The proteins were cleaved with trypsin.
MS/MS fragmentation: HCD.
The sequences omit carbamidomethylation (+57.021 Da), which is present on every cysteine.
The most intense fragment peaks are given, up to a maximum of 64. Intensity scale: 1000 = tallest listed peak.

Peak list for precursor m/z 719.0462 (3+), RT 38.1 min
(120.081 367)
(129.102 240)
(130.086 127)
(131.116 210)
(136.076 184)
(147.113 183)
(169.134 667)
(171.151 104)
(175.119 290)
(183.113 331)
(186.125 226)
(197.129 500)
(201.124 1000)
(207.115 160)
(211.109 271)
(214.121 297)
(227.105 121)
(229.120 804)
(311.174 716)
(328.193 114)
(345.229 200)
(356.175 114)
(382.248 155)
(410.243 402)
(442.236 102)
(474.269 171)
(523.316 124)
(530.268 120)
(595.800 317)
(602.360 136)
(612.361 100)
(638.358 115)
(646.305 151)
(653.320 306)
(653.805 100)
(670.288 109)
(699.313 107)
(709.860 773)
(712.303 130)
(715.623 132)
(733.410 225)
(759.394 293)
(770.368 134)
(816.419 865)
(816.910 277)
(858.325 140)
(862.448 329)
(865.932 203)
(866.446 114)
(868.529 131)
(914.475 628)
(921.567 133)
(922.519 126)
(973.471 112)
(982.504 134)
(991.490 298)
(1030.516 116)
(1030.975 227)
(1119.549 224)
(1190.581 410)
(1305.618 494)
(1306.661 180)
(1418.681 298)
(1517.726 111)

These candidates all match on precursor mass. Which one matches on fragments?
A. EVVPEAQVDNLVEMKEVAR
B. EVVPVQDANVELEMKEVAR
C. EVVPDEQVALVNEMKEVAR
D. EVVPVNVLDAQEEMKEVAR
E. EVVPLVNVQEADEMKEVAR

EVVPVNVLDAQEEMKEVAR, candidate D. Matches among the b and y ions: 10 for A, 11 for B, 10 for C, 21 for D and 12 for E.

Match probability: 0.99
Peaks accounted for: 175.119 y1, 345.229 y3, 474.269 y4, 602.360 y5, 733.410 y6, 862.448 y7, 991.490 y8, 1119.549 y9, 1190.581 y10, 595.800 y10++, 1305.618 y11, 653.320 y11++, 1418.681 y12, 709.860 y12++, 759.394 y13++, 816.419 y14++, 865.932 y15++, 914.475 y16++, 229.120 b2, 328.193 b3, 638.358 b6, 973.471 y8-H2O, 211.109 b2-H2O, 982.504 b18-NH3++, 201.124 a2, 169.134 internal VP-CO, 186.125 internal VN-CO, 197.129 internal VP, 214.121 internal VN, 311.174 internal PVN, 410.243 internal VPVN, 442.236 internal NVLD